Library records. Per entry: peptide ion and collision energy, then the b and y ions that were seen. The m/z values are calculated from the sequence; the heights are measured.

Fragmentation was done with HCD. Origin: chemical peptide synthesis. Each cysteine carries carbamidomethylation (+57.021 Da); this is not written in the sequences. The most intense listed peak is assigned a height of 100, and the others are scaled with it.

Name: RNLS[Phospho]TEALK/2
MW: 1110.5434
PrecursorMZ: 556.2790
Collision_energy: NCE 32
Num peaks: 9
147.113 100 y1
260.197 46 y2
271.151 6 b2
331.234 30 y3
460.277 5 y4
561.324 10 y5
781.324 24 b6
852.361 49 b7
965.445 14 b8

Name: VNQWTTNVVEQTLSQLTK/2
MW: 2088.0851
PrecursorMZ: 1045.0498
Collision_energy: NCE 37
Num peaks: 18
147.113 13 y1
214.119 61 b2
248.160 42 y2
342.177 100 b3
361.245 23 y3
489.303 24 y4
528.257 20 b4
576.335 86 y5
629.304 8 b5
689.419 31 y6
790.467 29 y7
918.525 23 y8
1047.568 54 y9
1146.636 47 y10
1245.705 19 y11
1359.748 11 y12
1460.796 20 y13
1561.843 11 y14

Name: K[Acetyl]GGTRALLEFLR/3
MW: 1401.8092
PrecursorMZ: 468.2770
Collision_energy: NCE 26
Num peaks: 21
175.119 4 y1
228.134 3 b2
271.656 2 b5(2+)
288.203 2 y2
307.174 6 b6(2+)
339.203 2 y5(2+)
363.716 10 b7(2+)
420.259 4 b8(2+)
435.271 10 y3
484.780 3 b9(2+)
559.838 2 y9(2+)
564.314 18 y4
588.348 29 y10(2+)
613.342 5 b6
616.859 100 y11(2+)
677.398 13 y5
726.426 9 b7
790.482 1 y6
839.510 2 b8
861.519 1 y7
968.552 1 b9